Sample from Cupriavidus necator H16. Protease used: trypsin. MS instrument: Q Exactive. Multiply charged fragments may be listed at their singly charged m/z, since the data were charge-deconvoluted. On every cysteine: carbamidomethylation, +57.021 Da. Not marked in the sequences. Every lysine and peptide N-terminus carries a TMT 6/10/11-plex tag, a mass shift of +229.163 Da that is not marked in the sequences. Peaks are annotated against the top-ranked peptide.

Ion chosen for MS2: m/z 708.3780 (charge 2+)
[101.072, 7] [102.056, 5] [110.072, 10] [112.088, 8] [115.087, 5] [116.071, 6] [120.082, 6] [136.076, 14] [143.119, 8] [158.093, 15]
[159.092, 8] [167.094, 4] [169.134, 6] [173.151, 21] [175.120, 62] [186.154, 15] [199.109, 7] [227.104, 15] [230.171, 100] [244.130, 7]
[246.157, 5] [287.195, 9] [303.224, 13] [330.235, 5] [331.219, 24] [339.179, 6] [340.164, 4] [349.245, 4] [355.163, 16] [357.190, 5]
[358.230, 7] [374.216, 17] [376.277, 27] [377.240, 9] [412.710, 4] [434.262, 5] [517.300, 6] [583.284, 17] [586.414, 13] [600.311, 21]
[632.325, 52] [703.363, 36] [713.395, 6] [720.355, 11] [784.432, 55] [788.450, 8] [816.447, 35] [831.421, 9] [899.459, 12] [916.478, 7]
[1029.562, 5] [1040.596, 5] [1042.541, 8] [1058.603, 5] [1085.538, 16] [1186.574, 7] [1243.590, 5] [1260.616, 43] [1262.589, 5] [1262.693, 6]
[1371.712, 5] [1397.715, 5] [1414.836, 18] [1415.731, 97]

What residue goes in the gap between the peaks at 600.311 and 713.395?
A residue mass of 113.084, that of leucine or isoleucine (L/I), matches the observed gap of 113.084.

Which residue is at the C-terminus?
R, that is, arginine.

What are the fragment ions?
y1 = 175.120; y2 = 246.157; y3 = 374.216; y5 = 600.311; y6 = 713.395; y7 = 784.432; y8 = 899.459; y9 = 1085.538; b1 = 331.219; b2 = 517.300; b3 = 632.325; b4 = 703.363; b5 = 816.447; b7 = 1042.541; y1-NH3 = 158.093; y3-NH3 = 357.190; y5-NH3 = 583.284; a1 = 303.224; a5 = 788.450; internal-PE-CO = 199.109; internal-PE = 227.104; internal-PEQ = 355.163; imm. Q = 101.072; imm. E = 102.056; imm. R-NH3 = 112.088; imm. W = 159.092; whole tag = 230.171

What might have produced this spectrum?
- TWDALPEQAR, high